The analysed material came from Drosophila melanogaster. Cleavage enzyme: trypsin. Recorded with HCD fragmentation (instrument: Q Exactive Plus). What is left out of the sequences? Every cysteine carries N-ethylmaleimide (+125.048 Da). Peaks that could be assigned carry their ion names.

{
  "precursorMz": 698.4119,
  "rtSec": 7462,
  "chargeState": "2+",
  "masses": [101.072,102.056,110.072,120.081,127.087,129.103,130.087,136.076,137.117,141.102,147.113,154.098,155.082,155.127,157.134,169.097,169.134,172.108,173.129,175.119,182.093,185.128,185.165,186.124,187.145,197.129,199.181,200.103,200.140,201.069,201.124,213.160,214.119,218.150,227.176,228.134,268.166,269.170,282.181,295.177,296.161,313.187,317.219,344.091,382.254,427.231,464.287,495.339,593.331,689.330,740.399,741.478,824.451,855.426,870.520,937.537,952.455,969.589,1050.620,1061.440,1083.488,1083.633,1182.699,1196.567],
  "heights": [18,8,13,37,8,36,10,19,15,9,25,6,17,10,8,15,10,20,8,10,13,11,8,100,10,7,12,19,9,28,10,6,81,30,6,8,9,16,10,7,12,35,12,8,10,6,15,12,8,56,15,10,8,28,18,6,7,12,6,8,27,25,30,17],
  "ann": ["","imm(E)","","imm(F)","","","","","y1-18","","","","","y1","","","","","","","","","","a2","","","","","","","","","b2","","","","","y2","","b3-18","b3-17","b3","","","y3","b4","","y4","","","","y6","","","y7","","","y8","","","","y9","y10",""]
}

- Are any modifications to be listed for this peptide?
  Yes, a heavy SILAC label on K12.

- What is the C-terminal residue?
  Lysine (K).

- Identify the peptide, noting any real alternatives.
  #1 NVVNVEFVLINK[Label:13C(6)15N(2)] (firm)

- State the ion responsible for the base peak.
  mz=186.124; ion=a2; description=the first 2 residues (NV), charge 1+, minus CO